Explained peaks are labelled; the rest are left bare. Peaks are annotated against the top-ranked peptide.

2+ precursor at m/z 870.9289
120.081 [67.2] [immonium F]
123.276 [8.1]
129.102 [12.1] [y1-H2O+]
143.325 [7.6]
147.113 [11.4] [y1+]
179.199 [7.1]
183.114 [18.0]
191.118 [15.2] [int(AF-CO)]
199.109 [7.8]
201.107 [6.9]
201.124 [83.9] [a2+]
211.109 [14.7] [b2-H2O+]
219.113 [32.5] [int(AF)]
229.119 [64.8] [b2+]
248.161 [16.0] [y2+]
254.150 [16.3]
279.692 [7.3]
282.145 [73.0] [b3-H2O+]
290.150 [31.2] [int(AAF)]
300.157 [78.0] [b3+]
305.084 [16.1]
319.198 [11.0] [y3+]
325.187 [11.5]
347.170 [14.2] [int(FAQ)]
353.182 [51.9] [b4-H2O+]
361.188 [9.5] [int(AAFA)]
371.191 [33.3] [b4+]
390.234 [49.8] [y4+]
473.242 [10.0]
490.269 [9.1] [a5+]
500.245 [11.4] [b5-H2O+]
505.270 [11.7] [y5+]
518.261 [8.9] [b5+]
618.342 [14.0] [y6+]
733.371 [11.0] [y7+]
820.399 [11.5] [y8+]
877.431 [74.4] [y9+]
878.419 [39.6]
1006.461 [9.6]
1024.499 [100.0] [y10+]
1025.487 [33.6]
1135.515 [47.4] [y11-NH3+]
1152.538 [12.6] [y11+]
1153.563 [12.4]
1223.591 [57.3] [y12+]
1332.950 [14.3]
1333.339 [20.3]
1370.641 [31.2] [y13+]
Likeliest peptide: EVAAFAQFGSDLDAATK - 0.99
Chemical formula: C77H117N19O27
Monoisotopic mass: 1739.8366 Da
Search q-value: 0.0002
Protein's organism: Sordaria macrospora
Observed mass: 1739.843 Da
Residues the ladder does not order: E1-V2

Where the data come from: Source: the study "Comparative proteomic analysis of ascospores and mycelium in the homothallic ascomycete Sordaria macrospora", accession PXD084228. Sample from Sordaria macrospora. The peptides come from proteins digested with trypsin. Instrument = Q Exactive HF; fragmentation = HCD.